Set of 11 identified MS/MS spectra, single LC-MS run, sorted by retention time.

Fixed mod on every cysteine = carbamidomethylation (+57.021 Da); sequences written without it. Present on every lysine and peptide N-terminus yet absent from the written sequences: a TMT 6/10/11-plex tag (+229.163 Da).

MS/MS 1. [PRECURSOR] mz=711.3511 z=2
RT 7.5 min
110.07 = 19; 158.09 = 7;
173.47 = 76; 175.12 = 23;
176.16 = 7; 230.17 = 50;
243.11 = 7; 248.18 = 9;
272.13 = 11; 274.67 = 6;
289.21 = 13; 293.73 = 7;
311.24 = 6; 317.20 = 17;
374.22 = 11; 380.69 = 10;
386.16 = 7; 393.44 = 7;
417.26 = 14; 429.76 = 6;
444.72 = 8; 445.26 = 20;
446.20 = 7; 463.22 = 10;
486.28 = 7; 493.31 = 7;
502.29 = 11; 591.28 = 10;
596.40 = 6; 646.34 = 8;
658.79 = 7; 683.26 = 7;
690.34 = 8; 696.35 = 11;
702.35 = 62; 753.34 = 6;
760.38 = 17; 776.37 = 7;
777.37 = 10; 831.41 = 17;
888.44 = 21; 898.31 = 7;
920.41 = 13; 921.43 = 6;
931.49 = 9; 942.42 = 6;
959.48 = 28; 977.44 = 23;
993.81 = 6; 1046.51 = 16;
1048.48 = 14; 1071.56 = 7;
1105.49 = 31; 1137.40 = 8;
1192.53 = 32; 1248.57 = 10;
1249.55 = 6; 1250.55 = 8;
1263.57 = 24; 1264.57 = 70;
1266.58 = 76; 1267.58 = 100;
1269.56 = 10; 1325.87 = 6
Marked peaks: 175.12 -> y1 | 463.22 -> y5 | 591.28 -> y7 | 776.37 -> y10 | 920.41 -> y12 | 977.44 -> y13 | 1048.48 -> y14 | 1105.49 -> y15 | 317.20 -> b1 | 374.22 -> b2 | 445.26 -> b3 | 502.29 -> b4 | 646.34 -> b6 | 760.38 -> b8 | 831.41 -> b9 | 888.44 -> b10 | 959.48 -> b11 | 1046.51 -> b12 | 158.09 -> y1-NH3 | 272.13 -> y3-NH3 | 446.20 -> y5-NH3 | 289.21 -> a1 | 417.26 -> a3 | 702.35 -> prec-H2O++ | 243.11 -> internal-GAGG | 230.17 -> tag ion
ID: SGAGGSGGAGASSGGR
Confidence in the match: 99%
Competing matches: none

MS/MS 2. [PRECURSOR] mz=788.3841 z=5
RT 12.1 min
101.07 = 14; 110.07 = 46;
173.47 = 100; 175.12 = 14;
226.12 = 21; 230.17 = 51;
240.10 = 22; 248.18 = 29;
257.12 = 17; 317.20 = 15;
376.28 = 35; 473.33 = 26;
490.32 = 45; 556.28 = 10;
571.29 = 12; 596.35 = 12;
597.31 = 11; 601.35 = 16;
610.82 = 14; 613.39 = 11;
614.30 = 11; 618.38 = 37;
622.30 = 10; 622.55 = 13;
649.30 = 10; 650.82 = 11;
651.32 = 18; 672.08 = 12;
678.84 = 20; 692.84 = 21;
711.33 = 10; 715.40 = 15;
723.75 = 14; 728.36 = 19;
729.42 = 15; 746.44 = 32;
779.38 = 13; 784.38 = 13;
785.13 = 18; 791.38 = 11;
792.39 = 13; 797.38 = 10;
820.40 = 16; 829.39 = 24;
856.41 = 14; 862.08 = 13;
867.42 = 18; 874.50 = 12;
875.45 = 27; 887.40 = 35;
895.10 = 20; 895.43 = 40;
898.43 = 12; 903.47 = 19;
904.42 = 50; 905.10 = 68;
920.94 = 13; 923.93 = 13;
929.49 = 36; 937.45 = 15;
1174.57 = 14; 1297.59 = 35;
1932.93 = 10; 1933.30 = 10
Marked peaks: 376.28 -> y1 | 490.32 -> y2 | 618.38 -> y3 | 746.44 -> y4 | 874.50 -> y5 | 317.20 -> b1 | 715.40 -> b5 | 692.84 -> b11++ | 728.36 -> b12++ | 792.39 -> b13++ | 571.29 -> b14+++ | 920.94 -> b15++ | 614.30 -> b15+++ | 791.38 -> b19+++ | 829.39 -> b20+++ | 904.42 -> b22+++ | 601.35 -> y3-NH3 | 729.42 -> y4-NH3 | 101.07 -> Q immonium | 110.07 -> H immonium | 230.17 -> tag ion
ID: SPMLGHNSGHHAQQEPYRDNPQPQQQQQNK
Confidence in the match: 90%
Competing matches: none

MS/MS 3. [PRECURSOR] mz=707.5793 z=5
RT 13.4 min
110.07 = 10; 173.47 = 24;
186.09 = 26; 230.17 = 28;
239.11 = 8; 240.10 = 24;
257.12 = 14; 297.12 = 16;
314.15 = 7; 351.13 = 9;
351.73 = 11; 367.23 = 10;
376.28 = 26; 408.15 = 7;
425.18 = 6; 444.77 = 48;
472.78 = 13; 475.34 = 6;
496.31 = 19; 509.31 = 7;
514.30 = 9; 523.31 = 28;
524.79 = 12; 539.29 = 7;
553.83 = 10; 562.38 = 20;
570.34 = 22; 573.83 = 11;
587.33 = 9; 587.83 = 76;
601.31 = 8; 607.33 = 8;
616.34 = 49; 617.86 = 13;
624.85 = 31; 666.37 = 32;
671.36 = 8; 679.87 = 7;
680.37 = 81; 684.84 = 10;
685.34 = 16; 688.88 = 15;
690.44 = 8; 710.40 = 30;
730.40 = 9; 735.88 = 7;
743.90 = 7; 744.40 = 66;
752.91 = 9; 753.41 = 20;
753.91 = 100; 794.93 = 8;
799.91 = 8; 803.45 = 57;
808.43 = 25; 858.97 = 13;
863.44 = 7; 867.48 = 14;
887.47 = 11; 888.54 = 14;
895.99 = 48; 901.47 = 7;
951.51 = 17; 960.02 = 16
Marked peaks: 376.28 -> y1 | 496.31 -> y4++ | 553.83 -> y5++ | 617.86 -> y6++ | 710.40 -> y8++ | 753.91 -> y9++ | 803.45 -> y10++ | 867.48 -> y11++ | 895.99 -> y12++ | 960.02 -> y13++ | 351.73 -> b2++ | 472.78 -> b5++ | 523.31 -> b6++ | 587.83 -> b7++ | 616.34 -> b8++ | 680.37 -> b9++ | 744.40 -> b10++ | 808.43 -> b11++ | 794.93 -> y10-NH3++ | 858.97 -> y11-NH3++ | 887.47 -> y12-NH3++ | 951.51 -> y13-NH3++ | 514.30 -> b6-H2O++ | 607.33 -> b8-H2O++ | 735.88 -> b10-NH3++ | 799.91 -> b11-NH3++ | 863.44 -> b12-H2O++ | 186.09 -> internal-NA | 257.12 -> internal-QQ | 314.15 -> internal-GQQ | 230.17 -> tag ion
ID: KDNAGTEGQQQQGQVSGQQDEKEK
Confidence in the match: 98%
Competing matches: none

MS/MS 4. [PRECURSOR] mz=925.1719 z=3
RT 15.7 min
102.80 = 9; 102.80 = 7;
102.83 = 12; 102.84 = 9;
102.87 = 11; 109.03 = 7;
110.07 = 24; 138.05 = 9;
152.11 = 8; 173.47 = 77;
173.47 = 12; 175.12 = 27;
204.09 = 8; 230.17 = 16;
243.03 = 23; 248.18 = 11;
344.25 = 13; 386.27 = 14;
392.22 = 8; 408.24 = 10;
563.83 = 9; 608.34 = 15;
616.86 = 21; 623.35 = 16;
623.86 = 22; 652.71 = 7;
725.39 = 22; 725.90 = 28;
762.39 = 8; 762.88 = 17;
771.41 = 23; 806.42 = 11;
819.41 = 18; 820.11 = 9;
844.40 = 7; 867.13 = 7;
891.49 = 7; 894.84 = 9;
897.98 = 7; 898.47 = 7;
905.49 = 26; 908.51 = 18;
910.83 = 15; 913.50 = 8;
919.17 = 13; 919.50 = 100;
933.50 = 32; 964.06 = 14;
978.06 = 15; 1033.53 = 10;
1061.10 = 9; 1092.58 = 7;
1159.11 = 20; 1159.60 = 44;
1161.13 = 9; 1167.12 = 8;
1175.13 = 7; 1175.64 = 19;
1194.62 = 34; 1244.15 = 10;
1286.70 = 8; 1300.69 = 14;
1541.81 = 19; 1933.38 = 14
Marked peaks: 175.12 -> y1 | 819.41 -> y6 | 1033.53 -> y8 | 1541.81 -> y13 | 771.41 -> y13++ | 897.98 -> y15++ | 933.50 -> y16++ | 1159.11 -> y21++ | 1194.62 -> y22++ | 386.27 -> b1 | 908.51 -> b7 | 616.86 -> b10++ | 978.06 -> b17++ | 1175.13 -> b20++ | 408.24 -> y3-NH3 | 762.39 -> y13-H2O++ | 762.88 -> y13-NH3++ | 891.49 -> b7-NH3 | 608.34 -> b10-NH3++ | 919.17 -> prec-H2O+++ | 919.50 -> prec-NH3+++ | 110.07 -> H immonium | 230.17 -> tag ion | 1159.60 -> y21++ 13C | 1175.64 -> b20++ 13C
ID: RAPAPGEAPRPPNTVTIPCHHIR
Confidence in the match: 90%
Competing matches: none

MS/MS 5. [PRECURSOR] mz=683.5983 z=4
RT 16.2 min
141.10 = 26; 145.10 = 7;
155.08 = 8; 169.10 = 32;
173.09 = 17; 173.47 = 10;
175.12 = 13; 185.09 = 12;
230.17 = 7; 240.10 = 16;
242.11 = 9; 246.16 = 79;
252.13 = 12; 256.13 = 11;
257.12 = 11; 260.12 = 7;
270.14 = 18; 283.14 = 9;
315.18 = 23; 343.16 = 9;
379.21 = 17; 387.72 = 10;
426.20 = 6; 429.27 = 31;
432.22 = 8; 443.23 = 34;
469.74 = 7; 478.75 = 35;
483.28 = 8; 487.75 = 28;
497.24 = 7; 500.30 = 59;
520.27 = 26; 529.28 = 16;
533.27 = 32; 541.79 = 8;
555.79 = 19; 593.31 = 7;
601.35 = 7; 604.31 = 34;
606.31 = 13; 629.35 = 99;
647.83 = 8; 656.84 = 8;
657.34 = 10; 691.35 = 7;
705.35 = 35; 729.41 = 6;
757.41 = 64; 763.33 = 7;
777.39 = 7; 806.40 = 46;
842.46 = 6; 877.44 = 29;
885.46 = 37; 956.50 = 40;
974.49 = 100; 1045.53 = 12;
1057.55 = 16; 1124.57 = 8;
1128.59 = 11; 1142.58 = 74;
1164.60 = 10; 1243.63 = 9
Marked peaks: 175.12 -> y1 | 246.16 -> y2 | 432.22 -> y4 | 533.27 -> y5 | 604.31 -> y6 | 705.35 -> y7 | 806.40 -> y8 | 877.44 -> y9 | 974.49 -> y10 | 487.75 -> y10++ | 1045.53 -> y11 | 1142.58 -> y12 | 1243.63 -> y13 | 429.27 -> b2 | 500.30 -> b3 | 629.35 -> b4 | 757.41 -> b5 | 885.46 -> b6 | 956.50 -> b7 | 1057.55 -> b8 | 1128.59 -> b9 | 1124.57 -> y12-H2O | 483.28 -> b3-NH3 | 601.35 -> a4 | 729.41 -> a5 | 141.10 -> internal-PA-CO | 145.10 -> internal-AT-CO | 155.08 -> internal-AT-H2O | 169.10 -> internal-PA | 173.09 -> internal-AT | 242.11 -> internal-TSA-H2O | 252.13 -> internal-ATP-H2O | 257.12 -> internal-QQ | 260.12 -> internal-TSA | 270.14 -> internal-ATP | 230.17 -> tag ion
ID: AQAEQQATATTSATPAPATTATADAR
Confidence in the match: 99%
Competing matches: none

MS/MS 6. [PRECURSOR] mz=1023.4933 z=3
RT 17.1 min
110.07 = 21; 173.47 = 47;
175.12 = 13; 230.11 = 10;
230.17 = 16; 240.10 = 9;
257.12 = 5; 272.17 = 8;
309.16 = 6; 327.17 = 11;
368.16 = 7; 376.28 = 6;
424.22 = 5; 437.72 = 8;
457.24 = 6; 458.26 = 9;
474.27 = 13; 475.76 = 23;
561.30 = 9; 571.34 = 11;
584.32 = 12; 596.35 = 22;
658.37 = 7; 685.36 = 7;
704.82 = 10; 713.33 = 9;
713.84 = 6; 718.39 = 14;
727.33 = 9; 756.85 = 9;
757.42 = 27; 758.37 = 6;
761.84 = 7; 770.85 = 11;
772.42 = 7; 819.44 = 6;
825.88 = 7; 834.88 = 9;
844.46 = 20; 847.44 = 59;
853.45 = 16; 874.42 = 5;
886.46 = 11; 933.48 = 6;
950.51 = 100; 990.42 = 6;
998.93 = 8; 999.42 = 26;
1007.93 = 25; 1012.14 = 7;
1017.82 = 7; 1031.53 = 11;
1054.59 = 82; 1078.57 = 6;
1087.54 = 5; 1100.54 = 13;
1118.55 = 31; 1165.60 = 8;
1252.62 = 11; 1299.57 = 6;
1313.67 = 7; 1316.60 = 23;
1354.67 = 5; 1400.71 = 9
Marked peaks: 175.12 -> y1 | 474.27 -> y4 | 561.30 -> y5 | 757.42 -> y7 | 844.46 -> y8 | 1054.59 -> y10 | 1313.67 -> y13 | 1400.71 -> y14 | 458.26 -> b3 | 571.34 -> b4 | 658.37 -> b5 | 772.42 -> b6 | 886.46 -> b7 | 1087.54 -> b9 | 1316.60 -> b11 | 727.33 -> b12++ | 770.85 -> b13++ | 834.88 -> b14++ | 1007.93 -> b18++ | 457.24 -> y4-NH3 | 1299.57 -> b11-NH3 | 761.84 -> b13-H2O++ | 825.88 -> b14-H2O++ | 998.93 -> b18-H2O++ | 999.42 -> b18-NH3++ | 1017.82 -> prec-NH3+++ | 110.07 -> H immonium | 230.17 -> tag ion
ID: GGNLSNNSNNDHSQSGSDPISPVSPTTR
Confidence in the match: 99%
Competing matches: none

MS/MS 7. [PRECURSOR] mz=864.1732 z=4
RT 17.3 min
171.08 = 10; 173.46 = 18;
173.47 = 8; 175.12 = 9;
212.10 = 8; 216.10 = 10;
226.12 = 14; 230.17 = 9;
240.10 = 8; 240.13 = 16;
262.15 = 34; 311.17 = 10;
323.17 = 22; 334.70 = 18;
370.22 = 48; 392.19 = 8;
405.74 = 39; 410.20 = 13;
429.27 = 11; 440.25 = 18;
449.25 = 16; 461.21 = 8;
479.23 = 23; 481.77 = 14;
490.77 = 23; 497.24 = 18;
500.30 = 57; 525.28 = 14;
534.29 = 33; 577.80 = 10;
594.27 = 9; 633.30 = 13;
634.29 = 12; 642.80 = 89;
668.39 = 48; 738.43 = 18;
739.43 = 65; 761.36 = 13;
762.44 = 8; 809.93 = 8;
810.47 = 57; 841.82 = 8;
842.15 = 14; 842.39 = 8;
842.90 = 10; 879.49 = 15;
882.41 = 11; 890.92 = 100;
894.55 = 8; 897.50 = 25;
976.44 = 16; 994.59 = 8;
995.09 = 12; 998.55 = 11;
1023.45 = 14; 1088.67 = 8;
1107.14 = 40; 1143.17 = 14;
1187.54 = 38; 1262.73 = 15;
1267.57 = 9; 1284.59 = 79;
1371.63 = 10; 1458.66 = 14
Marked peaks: 175.12 -> y1 | 262.15 -> y2 | 633.30 -> y5 | 761.36 -> y6 | 976.44 -> y8 | 1187.54 -> y10 | 1284.59 -> y11 | 642.80 -> y11++ | 1371.63 -> y12 | 1458.66 -> y13 | 842.39 -> y15++ | 890.92 -> y16++ | 429.27 -> b2 | 500.30 -> b3 | 668.39 -> b5 | 739.43 -> b6 | 810.47 -> b7 | 897.50 -> b8 | 998.55 -> b9 | 1267.57 -> y11-NH3 | 634.29 -> y11-NH3++ | 882.41 -> y16-NH3++ | 879.49 -> b8-H2O | 212.10 -> internal-PN | 216.10 -> internal-QS | 226.12 -> internal-PQ | 240.13 -> internal-AAP | 311.17 -> internal-AAPA | 323.17 -> internal-PPQ | 410.20 -> internal-PPQS | 497.24 -> internal-PPQSS | 230.17 -> tag ion | 842.90 -> y15++ 13C
ID: QAAPAAASTSSSAIETPPQSSPPNSQQQQDSR
Confidence in the match: 98%
Competing matches: none

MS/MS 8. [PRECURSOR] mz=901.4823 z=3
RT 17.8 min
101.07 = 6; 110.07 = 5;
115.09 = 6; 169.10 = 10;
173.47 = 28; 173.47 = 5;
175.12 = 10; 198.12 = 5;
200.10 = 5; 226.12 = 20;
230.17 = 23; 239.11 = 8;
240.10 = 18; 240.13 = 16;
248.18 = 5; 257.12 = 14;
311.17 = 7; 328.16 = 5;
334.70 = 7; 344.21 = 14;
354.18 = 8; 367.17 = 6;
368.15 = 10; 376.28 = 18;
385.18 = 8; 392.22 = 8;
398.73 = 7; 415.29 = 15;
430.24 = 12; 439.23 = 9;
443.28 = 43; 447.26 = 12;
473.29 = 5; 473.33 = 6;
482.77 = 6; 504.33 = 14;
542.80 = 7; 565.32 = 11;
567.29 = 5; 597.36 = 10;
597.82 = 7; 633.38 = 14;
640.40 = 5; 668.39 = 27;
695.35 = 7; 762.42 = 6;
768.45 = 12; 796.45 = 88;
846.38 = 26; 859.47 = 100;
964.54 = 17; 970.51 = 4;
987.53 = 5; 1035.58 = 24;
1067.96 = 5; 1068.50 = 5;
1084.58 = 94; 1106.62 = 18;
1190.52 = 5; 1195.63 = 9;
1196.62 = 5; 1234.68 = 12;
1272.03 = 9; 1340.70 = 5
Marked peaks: 376.28 -> y1 | 504.33 -> y2 | 633.38 -> y3 | 762.42 -> y4 | 859.47 -> y5 | 430.24 -> y5++ | 987.53 -> y6 | 1084.58 -> y7 | 542.80 -> y7++ | 1340.70 -> y9 | 344.21 -> b1 | 443.28 -> b2 | 597.36 -> b4 | 668.39 -> b5 | 796.45 -> b6 | 964.54 -> b8 | 1035.58 -> b9 | 1106.62 -> b10 | 1234.68 -> b11 | 970.51 -> y6-NH3 | 597.82 -> y8-H2O++ | 415.29 -> a2 | 640.40 -> a5 | 768.45 -> a6 | 169.10 -> internal-PA | 198.12 -> internal-QP-CO | 200.10 -> internal-AQ | 226.12 -> internal-QP | 240.13 -> internal-PAA | 257.12 -> internal-QQ | 311.17 -> internal-PAAA | 328.16 -> internal-AQQ | 354.18 -> internal-QQP | 385.18 -> internal-QQQ | 439.23 -> internal-PAAAQ | 567.29 -> internal-PAAAQQ | 101.07 -> Q immonium | 230.17 -> tag ion
ID: NVPGAQPAAAQQQQPQPEEQK
Confidence in the match: 99%
Competing matches: none

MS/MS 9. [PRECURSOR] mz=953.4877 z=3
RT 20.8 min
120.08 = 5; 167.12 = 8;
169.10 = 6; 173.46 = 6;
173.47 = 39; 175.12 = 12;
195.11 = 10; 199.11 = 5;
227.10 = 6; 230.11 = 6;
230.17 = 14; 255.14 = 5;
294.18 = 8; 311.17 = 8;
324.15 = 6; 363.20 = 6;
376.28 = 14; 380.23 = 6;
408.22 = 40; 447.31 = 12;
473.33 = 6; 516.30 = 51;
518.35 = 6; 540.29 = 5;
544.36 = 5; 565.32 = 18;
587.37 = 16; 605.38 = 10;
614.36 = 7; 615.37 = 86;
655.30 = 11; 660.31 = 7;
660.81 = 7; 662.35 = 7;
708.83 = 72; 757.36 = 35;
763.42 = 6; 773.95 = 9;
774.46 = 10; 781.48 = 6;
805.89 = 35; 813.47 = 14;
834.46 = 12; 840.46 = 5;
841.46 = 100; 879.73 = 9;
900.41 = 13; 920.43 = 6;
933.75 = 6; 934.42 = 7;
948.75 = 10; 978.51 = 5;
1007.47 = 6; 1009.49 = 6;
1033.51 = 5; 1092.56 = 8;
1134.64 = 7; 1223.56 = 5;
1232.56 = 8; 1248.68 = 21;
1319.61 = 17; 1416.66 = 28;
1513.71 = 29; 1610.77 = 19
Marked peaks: 175.12 -> y1 | 662.35 -> y6 | 920.43 -> y8 | 1007.47 -> y9 | 1319.61 -> y12 | 660.31 -> y12++ | 1416.66 -> y13 | 708.83 -> y13++ | 1513.71 -> y14 | 757.36 -> y14++ | 1610.77 -> y15 | 805.89 -> y15++ | 516.30 -> b3 | 615.37 -> b4 | 841.46 -> b6 | 1134.64 -> b9 | 1248.68 -> b10 | 255.14 -> y2-NH3 | 587.37 -> a4 | 813.47 -> a6 | 167.12 -> internal-PP-CO | 195.11 -> internal-PP | 199.11 -> internal-TP | 227.10 -> internal-PE | 294.18 -> internal-PPV | 311.17 -> internal-PVN | 324.15 -> internal-PEP | 408.22 -> internal-PPVN | 230.17 -> tag ion | 660.81 -> y12++ 13C
ID: SAQVPEPPVNPPPPSQSEETTSTPR
Confidence in the match: 99%
Competing matches: none

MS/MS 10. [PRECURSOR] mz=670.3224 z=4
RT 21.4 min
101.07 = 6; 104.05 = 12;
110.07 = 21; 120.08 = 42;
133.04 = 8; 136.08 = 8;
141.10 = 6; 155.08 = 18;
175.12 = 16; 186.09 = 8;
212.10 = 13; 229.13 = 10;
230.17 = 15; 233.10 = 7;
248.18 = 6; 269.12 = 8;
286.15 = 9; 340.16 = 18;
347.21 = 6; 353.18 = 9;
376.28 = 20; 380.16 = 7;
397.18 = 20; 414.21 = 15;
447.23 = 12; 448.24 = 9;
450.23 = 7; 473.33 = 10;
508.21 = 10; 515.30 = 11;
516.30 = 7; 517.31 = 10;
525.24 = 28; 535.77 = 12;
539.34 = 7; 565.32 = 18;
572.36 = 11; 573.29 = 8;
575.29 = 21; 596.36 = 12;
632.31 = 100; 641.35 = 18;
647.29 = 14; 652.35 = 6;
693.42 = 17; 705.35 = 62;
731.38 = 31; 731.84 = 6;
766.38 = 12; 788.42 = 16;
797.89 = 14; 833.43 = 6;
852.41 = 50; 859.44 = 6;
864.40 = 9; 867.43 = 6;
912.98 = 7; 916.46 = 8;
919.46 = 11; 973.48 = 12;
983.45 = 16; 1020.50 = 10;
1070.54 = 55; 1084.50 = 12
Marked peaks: 175.12 -> y1 | 447.23 -> y4 | 575.29 -> y6 | 632.31 -> y7 | 731.38 -> y8 | 859.44 -> y9 | 916.46 -> y10 | 973.48 -> y11 | 1070.54 -> y12 | 535.77 -> y12++ | 797.89 -> y18++ | 448.24 -> b2 | 705.35 -> b4 | 852.41 -> b5 | 983.45 -> b6 | 1084.50 -> b7 | 286.15 -> y2-NH3 | 641.35 -> b4-CH4SO | 788.42 -> b5-CH4SO | 919.46 -> b6-CH4SO | 1020.50 -> b7-CH4SO | 155.08 -> internal-PG | 186.09 -> internal-GQ | 212.10 -> internal-PGG | 233.10 -> internal-MT | 269.12 -> internal-PGGG | 340.16 -> internal-QPGG | 397.18 -> internal-PGGGQ | 525.24 -> internal-PGGGQQ | 101.07 -> Q immonium | 104.05 -> M immonium | 120.08 -> F immonium | 230.17 -> tag ion
ID: M(+15.99)AQEFMTPGGGQQPGGQVGGASGQR
Confidence in the match: 99%
Competing matches: none

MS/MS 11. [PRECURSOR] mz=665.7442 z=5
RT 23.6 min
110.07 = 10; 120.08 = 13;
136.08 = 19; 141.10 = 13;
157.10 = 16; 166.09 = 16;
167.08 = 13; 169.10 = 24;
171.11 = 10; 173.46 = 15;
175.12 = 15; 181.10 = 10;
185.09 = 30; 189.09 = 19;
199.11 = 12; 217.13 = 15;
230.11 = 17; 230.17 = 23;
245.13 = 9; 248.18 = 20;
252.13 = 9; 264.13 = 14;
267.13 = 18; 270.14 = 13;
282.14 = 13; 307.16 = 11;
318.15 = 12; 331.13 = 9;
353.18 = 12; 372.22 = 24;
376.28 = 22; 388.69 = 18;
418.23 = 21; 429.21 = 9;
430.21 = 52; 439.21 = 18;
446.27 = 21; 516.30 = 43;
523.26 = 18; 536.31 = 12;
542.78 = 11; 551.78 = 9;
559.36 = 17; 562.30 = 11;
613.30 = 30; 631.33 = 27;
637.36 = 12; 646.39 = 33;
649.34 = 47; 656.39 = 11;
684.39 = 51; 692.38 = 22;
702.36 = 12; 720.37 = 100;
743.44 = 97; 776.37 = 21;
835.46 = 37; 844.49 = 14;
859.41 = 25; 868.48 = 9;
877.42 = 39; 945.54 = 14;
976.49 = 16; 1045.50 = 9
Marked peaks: 175.12 -> y1 | 446.27 -> y4 | 559.36 -> y5 | 646.39 -> y6 | 743.44 -> y7 | 372.22 -> y7++ | 844.49 -> y8 | 945.54 -> y9 | 562.30 -> b4 | 649.34 -> b5 | 720.37 -> b6 | 631.33 -> b5-H2O | 702.36 -> b6-H2O | 692.38 -> a6 | 230.11 -> internal-ATG | 252.13 -> internal-APT-H2O | 270.14 -> internal-APT | 331.13 -> internal-SEN | 230.17 -> tag ion
ID: GSTSSAPTTTATGSENQPATTTTTTPSLASLR
Confidence in the match: 90%
Competing matches: none

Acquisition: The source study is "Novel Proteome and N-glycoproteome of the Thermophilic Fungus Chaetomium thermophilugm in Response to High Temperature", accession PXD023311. Organism(s): Thermochaetoides thermophila. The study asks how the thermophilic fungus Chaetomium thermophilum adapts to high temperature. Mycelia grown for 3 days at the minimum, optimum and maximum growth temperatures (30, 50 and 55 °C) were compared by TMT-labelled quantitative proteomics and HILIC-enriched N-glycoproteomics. Experimental condition: strain: CGMCC 3.17990; material: mycelium; medium: CCM medium; time: 3 days growth; temperature: 30, 50 and 55 °C mixed in one TMT set; fraction: 3. The protease here was trypsin. Mass spectrometer Q Exactive Plus, fragmentation HCD.